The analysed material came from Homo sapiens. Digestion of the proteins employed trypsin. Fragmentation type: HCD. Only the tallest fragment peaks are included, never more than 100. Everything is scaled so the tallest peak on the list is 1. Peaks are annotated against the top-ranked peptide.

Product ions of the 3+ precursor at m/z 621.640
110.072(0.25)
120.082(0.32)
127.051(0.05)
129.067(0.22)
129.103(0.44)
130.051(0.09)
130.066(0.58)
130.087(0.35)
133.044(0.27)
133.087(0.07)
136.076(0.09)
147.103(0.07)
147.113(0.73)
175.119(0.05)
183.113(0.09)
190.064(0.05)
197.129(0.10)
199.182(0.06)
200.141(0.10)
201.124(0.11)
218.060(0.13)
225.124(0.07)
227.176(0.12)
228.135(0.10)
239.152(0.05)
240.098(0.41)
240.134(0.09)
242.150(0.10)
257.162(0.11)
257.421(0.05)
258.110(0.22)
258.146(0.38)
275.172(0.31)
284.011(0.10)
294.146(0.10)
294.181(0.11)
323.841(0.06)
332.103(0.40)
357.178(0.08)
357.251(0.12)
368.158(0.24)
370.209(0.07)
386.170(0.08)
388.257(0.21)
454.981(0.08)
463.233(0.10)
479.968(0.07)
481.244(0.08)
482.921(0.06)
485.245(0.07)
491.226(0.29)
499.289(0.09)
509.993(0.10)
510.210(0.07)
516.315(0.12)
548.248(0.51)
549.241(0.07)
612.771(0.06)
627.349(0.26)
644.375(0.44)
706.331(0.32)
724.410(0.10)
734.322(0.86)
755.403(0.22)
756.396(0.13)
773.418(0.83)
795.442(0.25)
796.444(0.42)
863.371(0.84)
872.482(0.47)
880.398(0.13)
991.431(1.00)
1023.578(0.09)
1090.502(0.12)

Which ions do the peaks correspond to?
147.113 y1 | 275.172 y2 | 388.257 y3 | 516.315 y4 | 644.375 y5 | 773.418 y6 | 872.482 y7 | 225.124 b2 | 491.226 b4 | 548.248 b5 | 734.322 b6 | 863.371 b7 | 991.431 b8 | 1090.502 b9 | 129.103 y1-H2O | 130.087 y1-NH3 | 257.162 y2-H2O | 258.146 y2-NH3 | 499.289 y4-NH3 | 627.349 y5-NH3 | 755.403 y6-H2O | 756.396 y6-NH3 | 197.129 a2 | 463.233 a4 | 706.331 a6 | 200.141 internal QV-CO | 228.135 internal QV | 240.098 internal EQ-H2O | 242.150 internal QI | 258.110 internal EQ | 357.178 internal EQV | 368.158 internal EQQ-H2O | 370.209 internal QQI | 386.170 internal EQQ | 510.210 internal EHGW | 110.072 immonium H

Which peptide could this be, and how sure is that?
[Gln->pyro-Glu]-QLEHGWEQVEQQIQK [almost certain, 99%]

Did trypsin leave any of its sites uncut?
Missed cleavages: none.